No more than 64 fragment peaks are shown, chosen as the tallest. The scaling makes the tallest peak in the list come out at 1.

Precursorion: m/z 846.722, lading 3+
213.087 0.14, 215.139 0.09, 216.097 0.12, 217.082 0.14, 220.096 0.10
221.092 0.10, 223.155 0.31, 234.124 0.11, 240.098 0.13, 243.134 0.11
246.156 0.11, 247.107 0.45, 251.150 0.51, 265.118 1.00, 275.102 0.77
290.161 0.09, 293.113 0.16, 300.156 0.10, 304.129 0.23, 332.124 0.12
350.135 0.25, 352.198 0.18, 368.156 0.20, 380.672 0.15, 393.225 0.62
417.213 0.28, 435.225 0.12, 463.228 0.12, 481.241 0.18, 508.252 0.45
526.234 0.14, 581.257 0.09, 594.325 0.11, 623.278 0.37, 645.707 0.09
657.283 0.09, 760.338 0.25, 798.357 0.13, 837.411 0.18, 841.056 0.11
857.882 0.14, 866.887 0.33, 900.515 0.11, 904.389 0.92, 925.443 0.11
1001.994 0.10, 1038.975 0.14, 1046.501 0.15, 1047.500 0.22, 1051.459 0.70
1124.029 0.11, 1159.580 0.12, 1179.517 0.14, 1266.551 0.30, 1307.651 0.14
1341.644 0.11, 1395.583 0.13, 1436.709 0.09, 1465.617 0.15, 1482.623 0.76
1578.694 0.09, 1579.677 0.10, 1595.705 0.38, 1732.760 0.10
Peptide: EYGIETLHLSESQFGSHDDFAR (confidence 99%)
PTMs: none
Calculated mass: 2537.1459 Da
Backbone bonds with an ion: 15 of 21
Species: Chlorobaculum tepidum
Measured neutral mass: 2537.144 Da
Order taken from the database: E1-Y2, I4-L7, G15-S16, A21-R22
Explained peaks:
213.087 0.14 ?, 215.139 0.09 int(TL), 216.097 0.12 int(SQ), 217.082 0.14 int(SE), 220.096 0.10 ?
221.092 0.10 int(YG), 223.155 0.31 int(LH-CO), 234.124 0.11 ?, 240.098 0.13 ?, 243.134 0.11 int(IE)
246.156 0.11 y2, 247.107 0.45 ?, 251.150 0.51 int(LH), 265.118 1.00 a2, 275.102 0.77 b2-H2O
290.161 0.09 ?, 293.113 0.16 b2, 300.156 0.10 int(GIE), 304.129 0.23 ?, 332.124 0.12 b3-H2O
350.135 0.25 b3, 352.198 0.18 int(TLH), 368.156 0.20 ?, 380.672 0.15 y6++, 393.225 0.62 y3
417.213 0.28 ?, 435.225 0.12 ?, 463.228 0.12 ?, 481.241 0.18 int(ETLH), 508.252 0.45 y4
526.234 0.14 y9++, 581.257 0.09 y10-H2O++, 594.325 0.11 ?, 623.278 0.37 y5, 645.707 0.09 ?
657.283 0.09 ?, 760.338 0.25 y6, 798.357 0.13 y14++, 837.411 0.18 ?, 841.056 0.11 ?
857.882 0.14 y15-H2O++, 866.887 0.33 y15++, 900.515 0.11 ?, 904.389 0.92 y8, 925.443 0.11 b8-H2O
1001.994 0.10 ?, 1038.975 0.14 ?, 1046.501 0.15 ?, 1047.500 0.22 ?, 1051.459 0.70 y9
1124.029 0.11 ?, 1159.580 0.12 ?, 1179.517 0.14 y10, 1266.551 0.30 y11, 1307.651 0.14 ?
1341.644 0.11 ?, 1395.583 0.13 y12, 1436.709 0.09 ?, 1465.617 0.15 ?, 1482.623 0.76 y13
1578.694 0.09 y14-NH3, 1579.677 0.10 ?, 1595.705 0.38 y14, 1732.760 0.10 y15

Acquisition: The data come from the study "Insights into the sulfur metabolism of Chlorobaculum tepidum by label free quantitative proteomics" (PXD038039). Species sampled: Chlorobaculum tepidum TLS. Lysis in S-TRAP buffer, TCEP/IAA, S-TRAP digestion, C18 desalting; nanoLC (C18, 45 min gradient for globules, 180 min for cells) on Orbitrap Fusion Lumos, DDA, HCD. The sample: material: whole cell lysate; time: 20 hours post incubation. Digest: trypsin. Peptide fragmentation: HCD.